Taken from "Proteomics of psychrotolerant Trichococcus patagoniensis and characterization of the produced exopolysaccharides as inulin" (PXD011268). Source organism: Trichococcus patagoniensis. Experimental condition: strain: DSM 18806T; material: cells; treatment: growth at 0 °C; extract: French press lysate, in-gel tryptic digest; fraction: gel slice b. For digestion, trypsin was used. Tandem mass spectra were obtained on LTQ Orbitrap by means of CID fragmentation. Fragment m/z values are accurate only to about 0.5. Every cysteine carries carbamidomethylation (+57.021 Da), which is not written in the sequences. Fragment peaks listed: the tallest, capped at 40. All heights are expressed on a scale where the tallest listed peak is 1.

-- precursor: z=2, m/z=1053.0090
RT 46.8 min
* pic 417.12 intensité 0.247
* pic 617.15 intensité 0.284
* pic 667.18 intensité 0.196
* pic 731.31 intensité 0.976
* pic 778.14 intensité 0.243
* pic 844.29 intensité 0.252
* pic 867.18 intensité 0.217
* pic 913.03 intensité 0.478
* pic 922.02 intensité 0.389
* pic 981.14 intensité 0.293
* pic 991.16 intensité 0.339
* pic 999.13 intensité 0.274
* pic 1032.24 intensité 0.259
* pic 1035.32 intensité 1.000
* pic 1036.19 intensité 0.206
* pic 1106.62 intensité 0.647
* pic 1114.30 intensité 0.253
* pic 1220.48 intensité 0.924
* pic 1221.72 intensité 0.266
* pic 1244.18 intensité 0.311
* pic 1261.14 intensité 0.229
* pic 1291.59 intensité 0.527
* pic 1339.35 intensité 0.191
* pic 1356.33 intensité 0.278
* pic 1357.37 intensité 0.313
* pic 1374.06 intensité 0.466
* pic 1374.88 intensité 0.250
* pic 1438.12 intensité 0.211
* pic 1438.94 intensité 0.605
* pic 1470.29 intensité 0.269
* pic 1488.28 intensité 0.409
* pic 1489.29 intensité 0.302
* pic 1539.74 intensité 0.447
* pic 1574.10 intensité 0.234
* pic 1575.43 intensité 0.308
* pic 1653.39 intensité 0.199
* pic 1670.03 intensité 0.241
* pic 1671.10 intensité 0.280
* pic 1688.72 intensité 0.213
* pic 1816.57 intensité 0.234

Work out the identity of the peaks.
417.12 y(3) | 617.15 y(5) | 731.31 y(6) | 844.29 y(7) | 991.16 y(8) | 1106.62 y(9) | 1220.48 y(10) | 1291.59 y(11) | 1539.74 y(13) | 922.02 y(16)²⁺ | 667.18 b(6) | 999.13 b(9) | 1114.30 b(10) | 1488.28 b(13) | 1575.43 b(14) | 1688.72 b(15) | 1816.57 b(16) | 913.03 y(16)-H2O²⁺ | 867.18 b(8)-H2O | 981.14 b(9)-H2O | 1356.33 b(12)-H2O | 1489.29 b(13) isotope

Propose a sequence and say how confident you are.
YVSSETFANDFINSIQNR, probability 99%

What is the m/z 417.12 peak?
m/z 417.12 corresponds to y(3), i.e. the last 3 residues (QNR), charge 1+.

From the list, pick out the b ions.
b6, b9, b10, b13, b14, b15 and b16.

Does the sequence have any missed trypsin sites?
None.

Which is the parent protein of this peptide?
Chromosomal replication initiator protein DnaA (dnaA, A0A2T5IIL0), residues 175 to 192.